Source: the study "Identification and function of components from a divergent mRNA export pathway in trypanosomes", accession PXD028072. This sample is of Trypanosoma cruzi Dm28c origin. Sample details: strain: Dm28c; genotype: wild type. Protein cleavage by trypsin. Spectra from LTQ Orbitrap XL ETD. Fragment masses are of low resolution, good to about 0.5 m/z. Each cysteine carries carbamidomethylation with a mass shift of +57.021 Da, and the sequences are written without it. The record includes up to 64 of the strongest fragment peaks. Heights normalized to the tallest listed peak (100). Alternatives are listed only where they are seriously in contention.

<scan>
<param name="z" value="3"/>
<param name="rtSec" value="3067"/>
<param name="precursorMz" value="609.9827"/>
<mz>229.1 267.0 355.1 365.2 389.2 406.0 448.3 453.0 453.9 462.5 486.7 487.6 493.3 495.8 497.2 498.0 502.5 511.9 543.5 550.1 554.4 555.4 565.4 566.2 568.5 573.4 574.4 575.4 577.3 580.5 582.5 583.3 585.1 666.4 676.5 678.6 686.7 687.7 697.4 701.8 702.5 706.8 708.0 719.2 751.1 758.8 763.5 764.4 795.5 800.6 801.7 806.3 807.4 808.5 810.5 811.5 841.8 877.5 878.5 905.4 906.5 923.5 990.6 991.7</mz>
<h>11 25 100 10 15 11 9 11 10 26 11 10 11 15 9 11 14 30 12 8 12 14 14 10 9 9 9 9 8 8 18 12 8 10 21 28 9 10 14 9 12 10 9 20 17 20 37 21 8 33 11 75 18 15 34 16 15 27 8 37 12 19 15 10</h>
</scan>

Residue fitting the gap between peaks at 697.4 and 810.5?
Difference 113.1, in line with leucine or isoleucine (L/I) (residue mass 113.1).

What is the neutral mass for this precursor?
From (m/z − 1.00728) × 3 we get 1826.926 Da.

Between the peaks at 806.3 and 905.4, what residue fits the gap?
The step is 99.1; valine (V) has residue mass 99.1 and matches it.

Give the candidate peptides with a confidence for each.
DIKPENLLVSDDDNIK [high, 99%]

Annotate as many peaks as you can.
806.3 is y7, 905.4 is y8, 810.5 is b7, 800.6 is y14^2+, 511.9 is b9^2+, 462.5 is b8^2+, 923.5 is b8, 807.4 is y7 isotope, 811.5 is b7 isotope, 697.4 is b6, 565.4 is b5-H2O, 555.4 is b10^2+, 906.5 is y8 isotope, 406.0 is b7^2+, 229.1 is b2

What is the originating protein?
Protein kinase (TCDM_00502, V5DTI3), residues 166 to 181.

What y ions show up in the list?
y7, y8 and y14.

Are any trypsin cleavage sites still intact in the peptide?
No missed sites.